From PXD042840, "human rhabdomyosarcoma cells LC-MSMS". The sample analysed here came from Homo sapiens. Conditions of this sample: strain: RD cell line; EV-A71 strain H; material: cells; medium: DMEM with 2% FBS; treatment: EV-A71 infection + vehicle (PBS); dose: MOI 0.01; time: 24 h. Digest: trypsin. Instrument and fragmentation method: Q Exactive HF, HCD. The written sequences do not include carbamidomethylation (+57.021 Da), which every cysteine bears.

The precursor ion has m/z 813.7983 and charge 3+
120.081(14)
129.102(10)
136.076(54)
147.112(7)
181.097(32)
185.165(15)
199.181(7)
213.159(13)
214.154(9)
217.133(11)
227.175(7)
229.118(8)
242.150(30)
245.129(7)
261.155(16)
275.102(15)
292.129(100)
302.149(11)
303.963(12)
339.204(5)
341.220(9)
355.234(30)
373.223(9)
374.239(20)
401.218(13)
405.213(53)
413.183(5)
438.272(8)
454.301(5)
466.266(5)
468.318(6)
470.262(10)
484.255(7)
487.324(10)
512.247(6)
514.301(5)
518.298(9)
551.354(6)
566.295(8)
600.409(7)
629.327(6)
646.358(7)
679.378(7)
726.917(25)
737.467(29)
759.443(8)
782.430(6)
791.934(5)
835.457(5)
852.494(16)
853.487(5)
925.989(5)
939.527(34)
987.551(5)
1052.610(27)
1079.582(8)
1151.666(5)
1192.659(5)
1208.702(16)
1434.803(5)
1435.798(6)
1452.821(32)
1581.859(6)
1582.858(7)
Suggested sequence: YQLLQLVEPFGVISN[Deamidated]HLILNK, very high
Formula: C115H183N27O31 | Calculated mass: 2438.3573 Da | Mass error: +6.4 ppm | Backbone bonds with an ion: 17 of 20 | Source protein: Matrin-3 (MATR3, P43243) | Protein positions: 413-433 | Organism: Homo sapiens | Measured neutral mass: 2438.373 Da | Order not fixed by the main ion series: Y1-Q2, P9-F10, G11-V12
Peak annotations:
imm F: 120.081
y1-H2O: 129.102
imm Y: 136.076
y1: 147.112
internal LV-CO: 185.165
internal LL-CO: 199.181
internal LV: 213.159
internal QL-CO: 214.154
internal PF-CO: 217.133
internal LL: 227.175
internal VE: 229.118
internal QL: 242.150
internal PF: 245.129
y2: 261.155
b2-NH3: 275.102
b2: 292.129
internal PFG: 302.149
internal QLV: 341.220
internal QLL: 355.234
y3: 374.239
internal PFGV: 401.218
b3: 405.213
internal LQLV: 454.301
internal LLQL: 468.318
y8^2+: 470.262
y4: 487.324
internal PFGVI: 514.301
b4: 518.298
y5: 600.409
b5-NH3: 629.327
b5: 646.358
y13^2+: 726.917
y6: 737.467
b6: 759.443
y14-H2O^2+: 782.430
y7: 852.494
y8: 939.527
b8: 987.551
y9: 1052.610
y11: 1208.702
y13-H2O: 1434.803
y13-NH3: 1435.798
y13: 1452.821
y14: 1581.859
y14 iso1: 1582.858